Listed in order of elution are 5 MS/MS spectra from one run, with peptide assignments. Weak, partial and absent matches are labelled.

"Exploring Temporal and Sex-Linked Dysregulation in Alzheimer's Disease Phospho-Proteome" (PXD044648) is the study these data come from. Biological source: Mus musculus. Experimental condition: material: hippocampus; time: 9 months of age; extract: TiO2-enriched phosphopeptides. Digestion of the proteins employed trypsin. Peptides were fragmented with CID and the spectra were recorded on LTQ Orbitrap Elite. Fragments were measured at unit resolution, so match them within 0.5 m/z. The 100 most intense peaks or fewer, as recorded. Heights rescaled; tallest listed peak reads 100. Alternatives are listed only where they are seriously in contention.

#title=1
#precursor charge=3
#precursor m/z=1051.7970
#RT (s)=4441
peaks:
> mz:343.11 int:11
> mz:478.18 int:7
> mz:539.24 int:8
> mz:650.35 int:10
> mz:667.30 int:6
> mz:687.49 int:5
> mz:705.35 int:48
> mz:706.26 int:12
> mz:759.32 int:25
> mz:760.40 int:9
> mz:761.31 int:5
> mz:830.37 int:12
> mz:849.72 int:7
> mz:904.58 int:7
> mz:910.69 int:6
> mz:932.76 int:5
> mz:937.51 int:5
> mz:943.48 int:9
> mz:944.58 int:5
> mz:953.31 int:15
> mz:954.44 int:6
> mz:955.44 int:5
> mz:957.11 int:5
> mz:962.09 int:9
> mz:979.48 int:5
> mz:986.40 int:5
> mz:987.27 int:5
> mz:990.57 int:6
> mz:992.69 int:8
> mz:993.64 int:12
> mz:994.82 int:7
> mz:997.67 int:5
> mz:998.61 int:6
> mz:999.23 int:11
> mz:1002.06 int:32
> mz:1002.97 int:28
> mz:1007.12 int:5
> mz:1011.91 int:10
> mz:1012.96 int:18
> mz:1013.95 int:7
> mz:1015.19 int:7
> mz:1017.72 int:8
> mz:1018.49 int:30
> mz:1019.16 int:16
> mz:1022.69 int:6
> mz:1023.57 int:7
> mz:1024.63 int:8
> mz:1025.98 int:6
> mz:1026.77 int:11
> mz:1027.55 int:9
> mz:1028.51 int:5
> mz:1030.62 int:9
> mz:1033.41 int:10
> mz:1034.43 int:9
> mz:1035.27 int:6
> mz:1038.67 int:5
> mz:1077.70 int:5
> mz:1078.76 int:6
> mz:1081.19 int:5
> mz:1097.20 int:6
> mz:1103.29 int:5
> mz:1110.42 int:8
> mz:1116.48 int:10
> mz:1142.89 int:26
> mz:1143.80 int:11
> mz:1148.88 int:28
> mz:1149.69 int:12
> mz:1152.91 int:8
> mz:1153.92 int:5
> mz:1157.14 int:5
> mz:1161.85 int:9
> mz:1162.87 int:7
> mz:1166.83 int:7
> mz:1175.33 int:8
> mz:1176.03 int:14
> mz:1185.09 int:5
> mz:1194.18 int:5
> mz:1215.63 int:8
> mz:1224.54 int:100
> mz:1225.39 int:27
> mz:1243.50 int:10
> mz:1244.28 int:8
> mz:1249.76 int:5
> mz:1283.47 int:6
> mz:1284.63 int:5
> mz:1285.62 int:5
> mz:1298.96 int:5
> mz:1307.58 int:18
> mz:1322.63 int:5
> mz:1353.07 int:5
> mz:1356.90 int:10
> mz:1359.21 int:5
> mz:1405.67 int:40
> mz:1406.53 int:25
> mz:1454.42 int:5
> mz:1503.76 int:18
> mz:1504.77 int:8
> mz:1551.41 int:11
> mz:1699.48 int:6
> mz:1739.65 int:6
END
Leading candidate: VQPPSPVPPGAEAS(+79.97)DSS(+79.97)DDESLYQPVPVK as its M+1 isotope
ID confidence: 0.30
Could also be: VQPPSPVPPGAEAS(+79.97)DS(+79.97)SDDESLYQPVPVK as its M+1 isotope (0.30); VQPPSPVPPGAEASDS(+79.97)S(+79.97)DDESLYQPVPVK as its M+1 isotope (0.15); VQPPSPVPPGAEAS(+79.97)DSSDDES(+79.97)LYQPVPVK as its M+1 isotope (0.05)
The site of the modification is ambiguous.
Explained peaks (top candidate): 343.11 y3 | 539.24 y5 | 650.35 y6-NH3 | 667.30 y6 | 705.35 b7 | 830.37 y7 | 943.48 y8 | 944.58 y8 13C | 999.23 y17^2 | 1012.96 b20-H3PO4^2 | 1018.49 prec-H3PO4^3 | 1030.62 y9 | 1152.91 b22-H2O^2 | 1161.85 b22^2 | 1176.03 y21^2 | 1215.63 y22-H2O^2 | 1224.54 y22^2 | 1243.50 b23^2 | 1307.58 b24^2 | 1322.63 y24^2 | 1356.90 b26-H3PO4^2 or y25-H2O^2 | 1405.67 b26^2 | 1503.76 b28^2

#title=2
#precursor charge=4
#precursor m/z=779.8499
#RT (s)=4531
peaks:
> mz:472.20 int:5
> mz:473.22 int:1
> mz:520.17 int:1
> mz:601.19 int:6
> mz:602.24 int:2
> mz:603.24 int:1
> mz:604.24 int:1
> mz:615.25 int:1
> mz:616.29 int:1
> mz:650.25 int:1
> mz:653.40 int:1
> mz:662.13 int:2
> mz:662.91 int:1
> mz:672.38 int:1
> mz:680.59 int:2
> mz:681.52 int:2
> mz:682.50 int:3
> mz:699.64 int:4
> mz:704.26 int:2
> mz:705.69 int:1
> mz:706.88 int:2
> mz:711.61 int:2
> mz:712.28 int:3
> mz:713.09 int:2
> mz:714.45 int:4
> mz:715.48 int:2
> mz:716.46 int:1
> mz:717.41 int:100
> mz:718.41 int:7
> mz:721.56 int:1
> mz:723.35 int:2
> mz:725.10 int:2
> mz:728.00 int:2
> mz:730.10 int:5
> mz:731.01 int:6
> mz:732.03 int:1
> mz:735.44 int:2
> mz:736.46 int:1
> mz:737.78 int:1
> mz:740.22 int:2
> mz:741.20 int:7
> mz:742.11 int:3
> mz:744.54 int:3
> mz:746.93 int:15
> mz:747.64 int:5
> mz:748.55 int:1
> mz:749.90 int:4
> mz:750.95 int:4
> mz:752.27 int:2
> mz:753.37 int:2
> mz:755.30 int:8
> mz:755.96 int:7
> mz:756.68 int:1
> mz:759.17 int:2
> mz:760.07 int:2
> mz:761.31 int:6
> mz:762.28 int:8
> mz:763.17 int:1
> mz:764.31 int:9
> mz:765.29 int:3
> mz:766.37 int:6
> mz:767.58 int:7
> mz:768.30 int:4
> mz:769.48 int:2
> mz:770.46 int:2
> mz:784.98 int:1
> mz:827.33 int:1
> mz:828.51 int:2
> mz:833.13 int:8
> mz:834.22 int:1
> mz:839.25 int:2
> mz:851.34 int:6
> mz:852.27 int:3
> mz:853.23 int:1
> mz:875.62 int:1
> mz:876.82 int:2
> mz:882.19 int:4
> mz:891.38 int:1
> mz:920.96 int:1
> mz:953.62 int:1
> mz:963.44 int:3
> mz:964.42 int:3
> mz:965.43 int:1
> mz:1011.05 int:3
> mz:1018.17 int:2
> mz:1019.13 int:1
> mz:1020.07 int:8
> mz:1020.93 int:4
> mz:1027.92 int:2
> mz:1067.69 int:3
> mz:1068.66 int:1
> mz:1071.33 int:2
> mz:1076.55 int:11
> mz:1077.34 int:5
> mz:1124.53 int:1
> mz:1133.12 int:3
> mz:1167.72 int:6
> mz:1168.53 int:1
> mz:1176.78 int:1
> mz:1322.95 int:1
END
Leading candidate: EQSEQETS(+79.97)DPERGQEDLILSYEPVTR as its M+1 isotope
ID confidence: 0.60
Could also be: EQSEQET(+79.97)SDPERGQEDLILSYEPVTR as its M+1 isotope (0.25); EQS(+79.97)EQETSDPERGQEDLILSYEPVTR as its M+1 isotope (0.10)
The site of the modification is ambiguous.
Explained peaks (top candidate): 472.20 y4 | 473.22 y4 13C | 601.19 y5 | 699.64 b12-H3PO4^2 | 764.31 y6 | 765.29 y6 13C | 851.34 y7 | 852.27 y7 13C | 964.42 y8 | 965.43 y8 13C | 1020.07 b17^2 | 1076.55 b18^2

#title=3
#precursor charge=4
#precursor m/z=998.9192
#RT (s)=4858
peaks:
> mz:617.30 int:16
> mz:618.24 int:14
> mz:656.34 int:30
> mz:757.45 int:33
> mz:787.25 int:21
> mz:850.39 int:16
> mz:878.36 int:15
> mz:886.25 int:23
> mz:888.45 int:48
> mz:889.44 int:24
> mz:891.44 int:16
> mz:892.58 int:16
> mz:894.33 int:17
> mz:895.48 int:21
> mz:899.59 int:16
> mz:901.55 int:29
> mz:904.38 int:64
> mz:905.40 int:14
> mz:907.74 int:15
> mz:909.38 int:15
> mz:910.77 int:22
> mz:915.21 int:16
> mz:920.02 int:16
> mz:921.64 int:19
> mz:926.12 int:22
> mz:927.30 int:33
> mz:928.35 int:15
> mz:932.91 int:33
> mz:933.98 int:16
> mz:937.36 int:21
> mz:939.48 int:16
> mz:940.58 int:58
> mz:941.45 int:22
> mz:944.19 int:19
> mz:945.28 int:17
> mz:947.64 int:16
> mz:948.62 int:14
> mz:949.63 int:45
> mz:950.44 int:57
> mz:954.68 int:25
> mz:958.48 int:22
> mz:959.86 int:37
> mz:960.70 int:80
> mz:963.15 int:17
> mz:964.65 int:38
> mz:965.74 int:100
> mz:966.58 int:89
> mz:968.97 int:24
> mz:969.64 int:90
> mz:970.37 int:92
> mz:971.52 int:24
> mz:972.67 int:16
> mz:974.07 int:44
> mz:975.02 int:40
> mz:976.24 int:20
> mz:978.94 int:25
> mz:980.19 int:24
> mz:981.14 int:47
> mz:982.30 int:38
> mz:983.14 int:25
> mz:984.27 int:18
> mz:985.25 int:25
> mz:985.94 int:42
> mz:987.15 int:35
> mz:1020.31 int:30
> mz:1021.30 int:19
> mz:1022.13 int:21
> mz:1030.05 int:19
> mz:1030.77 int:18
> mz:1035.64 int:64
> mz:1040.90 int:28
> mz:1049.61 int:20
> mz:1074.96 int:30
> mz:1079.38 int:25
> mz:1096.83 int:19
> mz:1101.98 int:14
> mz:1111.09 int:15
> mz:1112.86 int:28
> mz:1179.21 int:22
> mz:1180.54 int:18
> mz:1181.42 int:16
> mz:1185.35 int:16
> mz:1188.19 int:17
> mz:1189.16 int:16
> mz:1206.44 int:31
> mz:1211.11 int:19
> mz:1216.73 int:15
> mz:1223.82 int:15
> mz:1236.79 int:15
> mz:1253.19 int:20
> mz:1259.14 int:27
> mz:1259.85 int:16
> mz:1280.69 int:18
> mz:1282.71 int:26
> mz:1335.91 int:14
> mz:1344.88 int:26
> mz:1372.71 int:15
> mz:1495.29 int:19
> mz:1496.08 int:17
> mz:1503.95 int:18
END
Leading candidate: IDEPNTPYHNMIGDDEDAYS(+79.97)DSEGNEVM(+15.99)TPDILAK as its M+1 isotope
ID confidence: 0.30
Could also be: IDEPNTPYHNMIGDDEDAYSDS(+79.97)EGNEVM(+15.99)TPDILAK as its M+1 isotope (0.25); IDEPNT(+79.97)PYHNMIGDDEDAYSDSEGNEVM(+15.99)TPDILAK as its M+1 isotope (0.10); IDEPNTPYHNMIGDDEDAY(+79.97)SDSEGNEVM(+15.99)TPDILAK as its M+1 isotope (0.10)
The site of the modification is ambiguous.
Explained peaks (top candidate): 656.34 y6 | 757.45 y7 | 904.38 y8 | 905.40 y8 13C | 974.07 prec-H3PO4^4 | 978.94 b17^2 | 1188.19 b21-H3PO4^2 | 1280.69 b22^2 | 1344.88 b23^2 | 1495.29 b26^2

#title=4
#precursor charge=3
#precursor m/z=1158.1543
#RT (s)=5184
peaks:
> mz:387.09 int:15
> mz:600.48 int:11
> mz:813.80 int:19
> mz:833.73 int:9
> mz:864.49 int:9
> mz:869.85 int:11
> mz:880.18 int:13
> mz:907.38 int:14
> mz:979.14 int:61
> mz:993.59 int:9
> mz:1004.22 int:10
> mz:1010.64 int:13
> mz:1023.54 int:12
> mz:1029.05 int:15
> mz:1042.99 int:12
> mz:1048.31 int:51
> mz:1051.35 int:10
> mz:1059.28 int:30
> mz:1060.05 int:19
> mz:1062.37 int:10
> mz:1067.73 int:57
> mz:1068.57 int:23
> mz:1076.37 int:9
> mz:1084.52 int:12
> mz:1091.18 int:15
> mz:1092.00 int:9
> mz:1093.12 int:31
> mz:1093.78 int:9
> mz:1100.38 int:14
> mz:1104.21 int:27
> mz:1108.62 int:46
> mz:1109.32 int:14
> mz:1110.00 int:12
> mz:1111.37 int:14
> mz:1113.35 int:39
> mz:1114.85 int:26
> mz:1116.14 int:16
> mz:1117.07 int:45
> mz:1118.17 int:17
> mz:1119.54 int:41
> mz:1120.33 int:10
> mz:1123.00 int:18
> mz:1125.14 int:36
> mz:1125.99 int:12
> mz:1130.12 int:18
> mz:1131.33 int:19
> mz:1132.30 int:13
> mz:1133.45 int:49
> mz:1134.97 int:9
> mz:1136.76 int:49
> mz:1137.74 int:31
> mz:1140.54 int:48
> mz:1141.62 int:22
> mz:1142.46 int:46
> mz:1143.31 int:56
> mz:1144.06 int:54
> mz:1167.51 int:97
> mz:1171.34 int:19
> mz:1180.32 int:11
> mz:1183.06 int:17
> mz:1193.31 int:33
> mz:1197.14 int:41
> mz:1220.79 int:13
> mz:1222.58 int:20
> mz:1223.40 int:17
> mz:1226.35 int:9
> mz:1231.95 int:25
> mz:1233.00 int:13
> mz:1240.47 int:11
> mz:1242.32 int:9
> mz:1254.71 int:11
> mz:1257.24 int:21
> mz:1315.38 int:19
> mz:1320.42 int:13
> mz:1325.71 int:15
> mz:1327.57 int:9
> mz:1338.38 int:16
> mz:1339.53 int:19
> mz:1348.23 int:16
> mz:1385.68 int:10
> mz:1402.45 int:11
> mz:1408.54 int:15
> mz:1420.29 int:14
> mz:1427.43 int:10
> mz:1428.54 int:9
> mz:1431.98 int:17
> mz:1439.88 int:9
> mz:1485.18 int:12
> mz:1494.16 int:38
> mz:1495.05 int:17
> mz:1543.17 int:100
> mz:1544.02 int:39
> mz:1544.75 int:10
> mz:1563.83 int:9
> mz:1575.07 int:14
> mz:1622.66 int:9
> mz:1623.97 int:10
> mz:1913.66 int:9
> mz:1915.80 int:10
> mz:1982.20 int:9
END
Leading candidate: SSDAS(+79.97)SES(+79.97)VQTVSQMEVQSLTATSEAANVPDR as its M+1 isotope
ID confidence: 0.10
Could also be: SSDASS(+79.97)ES(+79.97)VQTVSQMEVQSLTATSEAANVPDR as its M+1 isotope (0.10); SS(+79.97)DASSES(+79.97)VQTVSQMEVQSLTATSEAANVPDR as its M+1 isotope (0.10); S(+79.97)SDASSES(+79.97)VQTVSQMEVQSLTATSEAANVPDR as its M+1 isotope (0.10)
The site of the modification is ambiguous.
Explained peaks (top candidate): 387.09 y3 | 600.48 y5 | 907.38 b16^2 | 1059.28 y10 | 1067.73 y20^2 | 1117.07 y21^2 | 1125.14 prec-H3PO4^3 | 1167.51 y22^2 | 1171.34 b21^2 | 1231.95 y23^2 | 1240.47 b12-H3PO4 | 1320.42 b12-H2O | 1327.57 b13-H3PO4 or y13-NH3 | 1338.38 b12 | 1408.54 b13-NH3 | 1543.17 b29^2

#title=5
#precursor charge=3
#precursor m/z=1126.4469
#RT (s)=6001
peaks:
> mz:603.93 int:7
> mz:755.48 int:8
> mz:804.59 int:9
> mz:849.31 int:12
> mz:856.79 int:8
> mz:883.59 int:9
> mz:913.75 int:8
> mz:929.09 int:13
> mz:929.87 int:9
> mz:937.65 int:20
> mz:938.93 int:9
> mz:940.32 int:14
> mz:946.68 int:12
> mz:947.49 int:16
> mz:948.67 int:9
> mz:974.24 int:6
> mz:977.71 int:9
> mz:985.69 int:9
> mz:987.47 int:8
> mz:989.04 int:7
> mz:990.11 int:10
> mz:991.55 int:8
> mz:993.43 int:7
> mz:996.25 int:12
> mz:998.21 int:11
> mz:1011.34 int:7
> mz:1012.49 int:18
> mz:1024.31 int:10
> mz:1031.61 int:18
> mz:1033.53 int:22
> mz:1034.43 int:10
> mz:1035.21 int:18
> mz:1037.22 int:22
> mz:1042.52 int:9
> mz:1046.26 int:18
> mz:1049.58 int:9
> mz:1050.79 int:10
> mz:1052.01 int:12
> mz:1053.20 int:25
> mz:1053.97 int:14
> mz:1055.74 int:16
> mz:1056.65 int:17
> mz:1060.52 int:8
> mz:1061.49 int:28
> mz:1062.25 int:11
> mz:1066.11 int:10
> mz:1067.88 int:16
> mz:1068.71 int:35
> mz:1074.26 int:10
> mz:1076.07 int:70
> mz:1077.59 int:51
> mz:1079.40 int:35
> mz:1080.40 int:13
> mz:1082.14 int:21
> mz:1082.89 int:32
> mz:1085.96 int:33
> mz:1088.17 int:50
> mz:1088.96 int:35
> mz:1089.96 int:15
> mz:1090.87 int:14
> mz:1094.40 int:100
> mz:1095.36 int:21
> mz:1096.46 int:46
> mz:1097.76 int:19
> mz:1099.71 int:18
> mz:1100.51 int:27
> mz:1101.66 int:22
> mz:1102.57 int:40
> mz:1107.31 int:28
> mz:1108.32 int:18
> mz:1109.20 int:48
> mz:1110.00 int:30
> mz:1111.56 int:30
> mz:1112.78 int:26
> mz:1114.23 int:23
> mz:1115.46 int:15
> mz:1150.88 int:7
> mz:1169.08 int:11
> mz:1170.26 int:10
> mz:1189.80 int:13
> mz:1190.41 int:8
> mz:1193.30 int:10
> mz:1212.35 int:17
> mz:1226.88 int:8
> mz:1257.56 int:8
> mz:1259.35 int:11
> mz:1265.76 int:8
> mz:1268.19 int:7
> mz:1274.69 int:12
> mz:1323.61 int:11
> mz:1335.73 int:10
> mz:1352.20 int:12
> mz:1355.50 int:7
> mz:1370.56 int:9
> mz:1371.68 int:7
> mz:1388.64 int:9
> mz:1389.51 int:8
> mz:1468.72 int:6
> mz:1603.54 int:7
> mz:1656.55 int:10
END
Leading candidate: YEDEVFGDSEPELDEESEDEVEEEQEDR as its M+1 isotope
ID confidence: 0.45
Could also be: INEM(+15.99)DTFGPGDDDEIVFDDIGDEDEDTDDI (0.10)
The fragments do not clearly separate these candidates.
Explained peaks (top candidate): 1024.31 b9-H2O | 1033.53 y8 | 1034.43 y8 13C | 1042.52 b9